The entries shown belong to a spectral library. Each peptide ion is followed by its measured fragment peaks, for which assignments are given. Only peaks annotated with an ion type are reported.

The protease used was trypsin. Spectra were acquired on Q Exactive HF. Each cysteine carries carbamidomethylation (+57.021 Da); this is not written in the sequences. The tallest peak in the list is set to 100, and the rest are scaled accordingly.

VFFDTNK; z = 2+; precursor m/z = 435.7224
120.081 : 100 imm F
129.103 : 22 y1-18
130.087 : 4 y1-17
147.113 : 8 y1
219.150 : 37 a2
244.130 : 6 y2-17
247.146 : 3 b2
261.155 : 13 y2
263.104 : 10 internal FD
267.149 : 6 internal FF-28
295.143 : 1 internal FF
345.180 : 2 y3-17
362.204 : 17 y3
410.172 : 3 internal FFD
477.231 : 9 y4
624.300 : 27 y5
771.366 : 10 y6
Estimated probability: 99%